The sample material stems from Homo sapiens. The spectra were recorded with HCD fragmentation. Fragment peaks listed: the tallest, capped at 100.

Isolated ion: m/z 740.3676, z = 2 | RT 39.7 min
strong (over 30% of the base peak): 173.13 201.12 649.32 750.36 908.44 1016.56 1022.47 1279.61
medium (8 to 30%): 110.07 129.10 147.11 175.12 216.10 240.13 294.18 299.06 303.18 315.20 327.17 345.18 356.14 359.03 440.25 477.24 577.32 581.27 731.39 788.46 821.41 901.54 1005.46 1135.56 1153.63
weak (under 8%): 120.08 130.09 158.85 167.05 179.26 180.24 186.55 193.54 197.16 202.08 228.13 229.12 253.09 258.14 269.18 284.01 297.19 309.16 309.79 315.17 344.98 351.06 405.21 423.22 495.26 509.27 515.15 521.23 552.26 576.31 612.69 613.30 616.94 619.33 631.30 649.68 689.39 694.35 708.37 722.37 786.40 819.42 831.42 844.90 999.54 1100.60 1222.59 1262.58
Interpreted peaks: imm. F 120.08, y1-H2O 129.10, y1-NH3 130.09, y1 147.11, a2 173.13, b2 201.12, int(NS) 202.08, int(LN) 228.13, b3-H2O 240.13, b3 258.14, y2 294.18, int(SLN) 315.17, b4-H2O 327.17, b4 345.18, int(PEE) 356.14, y3-H2O 405.21, y3 423.22, b5-H2O 440.25, y4 552.26, y5-H2O 631.30, y5 649.32, y6 750.36, y7 821.41, b9 831.42, y8 908.44, y9 1022.47, y10 1135.56, y11 1222.59, y12-NH3 1262.58, y12 1279.61
Putative IDs:
1. SIGSLNSATPEEFK, almost certain
Theoretical neutral mass: 1478.7253 Da | Error: -3.1 ppm | Explained intensity: 60% | Backbone bonds with an ion: 12 of 13 | Protein match: NADP-dependent oxidoreductase domain-containing protein 1 (NOXRED1, Q6NXP6) | Residues: 65-78 | Organism: Homo sapiens | Order not fixed by the main ion series: S1-I2